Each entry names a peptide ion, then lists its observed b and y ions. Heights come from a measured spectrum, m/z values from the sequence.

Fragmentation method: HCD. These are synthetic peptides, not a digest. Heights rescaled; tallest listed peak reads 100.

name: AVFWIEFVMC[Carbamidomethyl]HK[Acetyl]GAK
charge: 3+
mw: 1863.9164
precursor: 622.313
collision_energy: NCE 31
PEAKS
147.113 <13> <y1>
171.113 <50> <b2>
275.171 <14> <y3>
318.181 <12> <b3>
437.207 <24> <y7++>
445.277 <7> <y4>
486.741 <9> <y8++>
560.276 <32> <y9++>
582.336 <26> <y5>
624.797 <47> <y10++>
681.339 <100> <y11++>
742.366 <41> <y6>
774.379 <36> <y12++>
847.913 <29> <y13++>
873.407 <74> <y7>
972.475 <50> <y8>
1119.544 <37> <y9>
1248.586 <50> <y10>
1361.670 <13> <y11>
END

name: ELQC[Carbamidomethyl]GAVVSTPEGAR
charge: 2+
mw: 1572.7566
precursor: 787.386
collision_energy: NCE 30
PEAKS
175.119 <6> <y1>
243.134 <4> <b2>
246.156 <2> <y2>
303.178 <9> <y3>
371.193 <14> <b3>
529.273 <41> <y5>
531.223 <7> <b4>
630.321 <23> <y6>
659.282 <13> <b6>
666.322 <6> <y13++>
717.353 <83> <y7>
758.350 <17> <b7>
816.421 <100> <y8>
857.419 <6> <b8>
915.489 <67> <y9>
986.527 <22> <y10>
1043.548 <53> <y11>
1203.579 <53> <y12>
1331.637 <3> <y13>
END

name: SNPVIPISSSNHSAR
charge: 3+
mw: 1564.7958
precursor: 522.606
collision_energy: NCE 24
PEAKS
202.082 <24> <b2>
299.135 <3> <b3>
398.203 <4> <b4>
423.197 <3> <y8++>
479.739 <3> <y9++>
511.287 <1> <b5>
528.265 <100> <y10++>
584.807 <38> <y11++>
634.341 <5> <y12++>
660.831 <1> <b13++>
682.868 <63> <y13++>
845.386 <7> <y8>
958.470 <1> <y9>
1055.523 <18> <y10>
END

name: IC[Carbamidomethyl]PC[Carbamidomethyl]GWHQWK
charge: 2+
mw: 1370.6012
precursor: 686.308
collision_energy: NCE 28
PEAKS
147.113 <3> <y1>
274.122 <42> <b2>
333.192 <5> <y2>
461.251 <3> <y3>
501.224 <4> <y7++>
549.751 <86> <y8++>
598.310 <7> <y4>
629.766 <29> <y9++>
784.389 <2> <y5>
841.410 <8> <y6>
911.365 <2> <b7>
1001.441 <5> <y7>
1039.424 <2> <b8>
1098.494 <100> <y8>
1258.524 <1> <y9>
END

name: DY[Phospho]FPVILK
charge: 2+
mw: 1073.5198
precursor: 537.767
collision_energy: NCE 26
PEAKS
147.113 <17> <y1>
260.197 <29> <y2>
358.739 <2> <y6++>
359.064 <100> <b2>
373.281 <23> <y3>
472.349 <7> <y4>
506.132 <29> <b3>
569.402 <93> <y5>
603.185 <4> <b4>
702.253 <13> <b5>
716.471 <74> <y6>
815.338 <9> <b6>
928.422 <3> <b7>
959.500 <3> <y7>
END

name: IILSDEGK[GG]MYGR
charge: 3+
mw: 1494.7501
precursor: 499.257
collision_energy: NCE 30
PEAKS
175.119 <10> <y1>
227.175 <71> <b2>
232.140 <37> <y2>
340.259 <3> <b3>
384.695 <6> <y5++>
395.204 <49> <y3>
413.205 <9> <y6++>
477.727 <11> <y7++>
526.244 <79> <y4>
535.240 <28> <y8++>
578.756 <73> <y9++>
635.298 <100> <y10++>
691.840 <15> <y11++>
768.382 <16> <y5>
825.404 <54> <y6>
954.446 <22> <y7>
1069.473 <30> <y8>
1156.505 <37> <y9>
1269.589 <2> <y10>
END

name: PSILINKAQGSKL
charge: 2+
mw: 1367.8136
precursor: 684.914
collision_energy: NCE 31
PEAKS
185.092 <47> <b2>
260.197 <27> <y2>
298.176 <97> <b3>
404.250 <32> <y4>
411.260 <100> <b4>
524.344 <19> <b5>
592.872 <32> <y11++>
603.346 <30> <y6>
619.367 <54> <b12++>
636.388 <41> <y12++>
845.484 <100> <y8>
958.568 <95> <y9>
1071.652 <63> <y10>
END

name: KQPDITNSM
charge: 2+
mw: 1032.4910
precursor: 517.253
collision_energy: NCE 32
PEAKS
150.058 <100> <y1>
237.090 <90> <y2>
257.161 <31> <b2>
342.190 <6> <b6++>
351.133 <8> <y3>
442.727 <7> <b8++>
452.181 <5> <y4>
469.241 <23> <b4>
582.325 <47> <b5>
683.372 <24> <b6>
777.345 <16> <y7>
797.415 <47> <b7>
884.447 <23> <b8>
END

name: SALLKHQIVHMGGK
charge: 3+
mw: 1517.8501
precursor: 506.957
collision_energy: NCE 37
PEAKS
131.081 <100> <y3++>
147.113 <29> <y1>
159.076 <43> <b2>
204.134 <18> <y2>
261.156 <34> <y3>
265.131 <5> <y5++>
272.160 <24> <b3>
389.732 <4> <b7++>
392.196 <56> <y4>
503.766 <53> <y9++>
529.255 <50> <y5>
567.814 <18> <y10++>
624.356 <16> <y11++>
628.324 <42> <y6>
680.898 <12> <y12++>
741.408 <30> <y7>
778.457 <12> <b7>
869.466 <22> <y8>
1006.525 <24> <y9>
END

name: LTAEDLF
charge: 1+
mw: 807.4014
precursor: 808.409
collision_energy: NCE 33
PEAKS
215.139 <65> <b2>
279.170 <30> <y2>
286.176 <17> <b3>
394.197 <10> <y3>
415.219 <27> <b4>
530.246 <100> <b5>
643.330 <21> <b6>
END

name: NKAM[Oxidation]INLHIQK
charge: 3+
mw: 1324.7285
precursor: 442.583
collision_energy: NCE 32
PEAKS
147.113 <82> <y1>
231.112 <5> <b4++>
263.161 <34> <y4++>
275.171 <54> <y2>
314.182 <40> <b3>
319.703 <20> <y5++>
376.724 <17> <y6++>
388.255 <73> <y3>
433.266 <26> <y7++>
461.218 <33> <b4>
469.747 <13> <b8++>
506.784 <59> <y8++>
525.314 <100> <y4>
542.303 <49> <y9++>
606.350 <47> <y10++>
638.398 <46> <y5>
688.345 <12> <b6>
752.441 <81> <y6>
801.429 <17> <b7>
865.525 <41> <y7>
938.488 <8> <b8>
1012.561 <8> <y8>
1083.598 <11> <y9>
END

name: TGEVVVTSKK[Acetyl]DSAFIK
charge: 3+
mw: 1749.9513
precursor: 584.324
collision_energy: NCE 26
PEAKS
147.113 <4> <y1>
159.076 <22> <b2>
260.197 <3> <y2>
288.119 <34> <b3>
387.187 <15> <b4>
407.265 <2> <y3>
486.256 <6> <b5>
489.785 <3> <y8++>
533.301 <9> <y9++>
565.334 <4> <y5>
583.824 <39> <y10++>
585.324 <3> <b6>
633.359 <59> <y11++>
680.361 <4> <y6>
682.893 <100> <y12++>
732.427 <70> <y13++>
796.948 <43> <y14++>
825.459 <44> <y15++>
850.467 <5> <y7>
978.562 <2> <y8>
1065.594 <3> <y9>
1166.642 <6> <y10>
1265.710 <2> <y11>
END

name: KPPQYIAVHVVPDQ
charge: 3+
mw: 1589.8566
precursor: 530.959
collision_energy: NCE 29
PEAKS
147.076 <41> <y1>
226.155 <5> <b2>
262.103 <9> <y2>
307.668 <1> <b5++>
359.156 <20> <y3>
364.211 <1> <b6++>
451.266 <3> <b4>
517.793 <100> <b9++>
567.327 <94> <b10++>
614.330 <7> <b5>
616.861 <66> <b11++>
665.388 <1> <b12++>
722.901 <24> <b13++>
727.414 <2> <b6>
798.451 <2> <b7>
897.519 <13> <b8>
1034.578 <3> <b9>
1133.647 <2> <b10>
1232.715 <2> <b11>
END